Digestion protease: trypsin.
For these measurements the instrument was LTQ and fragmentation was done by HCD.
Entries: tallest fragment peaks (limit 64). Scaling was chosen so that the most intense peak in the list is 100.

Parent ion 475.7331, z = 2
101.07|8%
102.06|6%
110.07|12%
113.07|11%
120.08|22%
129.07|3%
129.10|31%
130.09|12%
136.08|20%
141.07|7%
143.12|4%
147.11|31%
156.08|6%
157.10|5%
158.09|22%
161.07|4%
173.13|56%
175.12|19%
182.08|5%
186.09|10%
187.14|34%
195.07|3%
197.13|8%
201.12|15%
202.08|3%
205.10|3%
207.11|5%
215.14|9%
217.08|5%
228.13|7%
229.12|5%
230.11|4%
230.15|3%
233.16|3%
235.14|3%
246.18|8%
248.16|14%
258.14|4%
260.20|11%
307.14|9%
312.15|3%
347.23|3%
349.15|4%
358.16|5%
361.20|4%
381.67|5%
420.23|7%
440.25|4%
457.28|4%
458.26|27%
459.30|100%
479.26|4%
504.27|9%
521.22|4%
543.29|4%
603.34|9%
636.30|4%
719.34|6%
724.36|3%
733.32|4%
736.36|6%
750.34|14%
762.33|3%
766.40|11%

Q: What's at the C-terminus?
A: Residue: lysine (K).

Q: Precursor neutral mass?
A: In daltons, 949.452, from (m/z − 1.00728) × 2.

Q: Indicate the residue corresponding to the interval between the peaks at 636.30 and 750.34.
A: The gap amounts to 114.04; the matching residue is asparagine (N) at residue mass 114.04.

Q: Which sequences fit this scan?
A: SLNSELC[Carbamidomethyl]K
Probability: 99%

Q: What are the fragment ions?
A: 102.06 (immonium E) | 129.10 (y1-18) | 130.09 (y1-17) | 147.11 (y1) | 173.13 (a2) | 201.12 (b2) | 307.14 (y2) | 420.23 (y3) | 636.30 (y5) | 733.32 (y6-17) | 750.34 (y6)